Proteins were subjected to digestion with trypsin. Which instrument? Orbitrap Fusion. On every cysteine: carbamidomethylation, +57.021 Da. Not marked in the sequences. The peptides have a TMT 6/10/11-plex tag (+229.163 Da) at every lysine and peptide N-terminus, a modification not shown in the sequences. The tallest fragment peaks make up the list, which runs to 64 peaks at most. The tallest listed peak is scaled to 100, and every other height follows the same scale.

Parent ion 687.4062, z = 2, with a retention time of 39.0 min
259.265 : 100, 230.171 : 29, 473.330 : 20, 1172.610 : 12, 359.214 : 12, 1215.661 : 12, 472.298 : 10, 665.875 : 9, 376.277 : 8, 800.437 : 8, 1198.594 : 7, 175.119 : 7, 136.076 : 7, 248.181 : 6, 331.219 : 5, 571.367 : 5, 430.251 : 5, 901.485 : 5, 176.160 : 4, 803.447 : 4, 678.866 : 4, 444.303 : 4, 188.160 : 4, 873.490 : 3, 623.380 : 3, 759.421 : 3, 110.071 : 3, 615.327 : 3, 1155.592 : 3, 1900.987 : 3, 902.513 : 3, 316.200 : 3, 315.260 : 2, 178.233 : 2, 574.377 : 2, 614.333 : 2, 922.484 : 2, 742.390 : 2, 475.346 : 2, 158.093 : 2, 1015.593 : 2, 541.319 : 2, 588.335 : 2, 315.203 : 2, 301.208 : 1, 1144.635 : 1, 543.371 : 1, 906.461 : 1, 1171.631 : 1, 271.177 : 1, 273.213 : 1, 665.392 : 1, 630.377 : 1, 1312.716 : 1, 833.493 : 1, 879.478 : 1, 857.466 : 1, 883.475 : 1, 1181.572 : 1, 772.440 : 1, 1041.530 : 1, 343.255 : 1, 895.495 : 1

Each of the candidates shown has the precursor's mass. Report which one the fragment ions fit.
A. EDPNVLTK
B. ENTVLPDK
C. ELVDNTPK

Answer C: ELVDNTPK. b and y ions matched: 3 for A, 3 for B and 11 for C.

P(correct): 99%
Peak assignments: 376.277 is y1 +K; 473.330 is y2 +P; 574.377 is y3 +T; 803.447 is y5 +DN; 902.513 is y6 +V; 1015.593 is y7 +L; 359.214 is b1 +E; 472.298 is b2 +L; 571.367 is b3 +V; 800.437 is b5 +DN; 901.485 is b6 +T; 883.475 is b6-H2O; 331.219 is a1; 444.303 is a2; 543.371 is a3; 772.440 is a5; 873.490 is a6; 230.171 is cleaved tag